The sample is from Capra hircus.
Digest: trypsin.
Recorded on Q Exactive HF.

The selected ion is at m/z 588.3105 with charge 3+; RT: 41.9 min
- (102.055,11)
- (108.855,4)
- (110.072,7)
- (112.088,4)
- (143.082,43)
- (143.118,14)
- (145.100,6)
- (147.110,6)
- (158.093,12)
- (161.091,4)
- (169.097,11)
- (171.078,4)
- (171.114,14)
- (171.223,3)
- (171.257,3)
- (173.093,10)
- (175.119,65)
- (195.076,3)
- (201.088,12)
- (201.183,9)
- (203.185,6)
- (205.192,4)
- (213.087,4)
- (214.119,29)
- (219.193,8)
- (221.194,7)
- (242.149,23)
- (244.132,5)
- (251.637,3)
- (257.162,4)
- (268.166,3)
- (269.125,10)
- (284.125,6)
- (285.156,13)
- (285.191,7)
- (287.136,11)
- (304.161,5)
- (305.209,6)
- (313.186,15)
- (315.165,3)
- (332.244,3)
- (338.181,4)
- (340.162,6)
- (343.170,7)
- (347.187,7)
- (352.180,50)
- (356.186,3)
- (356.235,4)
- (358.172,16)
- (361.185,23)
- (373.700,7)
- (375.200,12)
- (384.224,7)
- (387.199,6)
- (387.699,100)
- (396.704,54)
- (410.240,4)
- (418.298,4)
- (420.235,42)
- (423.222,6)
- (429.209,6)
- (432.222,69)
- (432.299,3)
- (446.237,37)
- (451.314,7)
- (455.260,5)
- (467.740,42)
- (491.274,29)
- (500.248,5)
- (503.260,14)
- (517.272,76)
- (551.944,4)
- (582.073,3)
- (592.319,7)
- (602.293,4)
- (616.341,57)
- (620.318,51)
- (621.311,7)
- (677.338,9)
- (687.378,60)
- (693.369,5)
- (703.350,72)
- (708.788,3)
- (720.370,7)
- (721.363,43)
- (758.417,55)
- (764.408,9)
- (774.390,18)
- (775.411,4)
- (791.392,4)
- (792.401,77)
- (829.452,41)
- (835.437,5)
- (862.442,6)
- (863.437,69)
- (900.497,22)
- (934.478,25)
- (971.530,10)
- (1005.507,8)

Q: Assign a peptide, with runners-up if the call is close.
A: [+304.2054]-DAETAAAAAAVAAAER
Assignment confidence: 99%

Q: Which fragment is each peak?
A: 102.055 E immonium, 112.088 R-NH3 immonium, 143.082 internal AA, 143.118 internal AV-CO, 158.093 y1-NH3, 171.114 internal AV, 173.093 internal TA, 175.119 y1, 201.088 internal AE, 214.119 internal AAA, 242.149 internal AAV, 285.156 internal AAAA, 287.136 y2-NH3, 304.161 y2, 313.186 internal AAAV, 315.165 internal TAAA, 358.172 y3-NH3, 375.200 y3, 420.235 b1, 429.209 y4-NH3, 446.237 y4, 491.274 b2, 500.248 y5-NH3, 517.272 y5, 592.319 a3, 616.341 y6, 620.318 b3, 687.378 y7, 693.369 a4, 703.350 b4-H2O, 721.363 b4, 758.417 y8, 764.408 a5, 774.390 b5-H2O, 792.401 b5, 829.452 y9, 863.437 b6, 900.497 y10, 934.478 b7, 971.530 y11, 1005.507 b8

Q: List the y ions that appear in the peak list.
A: y1, y2, y3, y4, y5, y6, y7, y8, y9, y10 and y11.

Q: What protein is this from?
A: Stum, mechanosensory transduction mediator homolog (A0A8C2PM17), residues 6 to 21 (other genes whose proteins hold it: 1).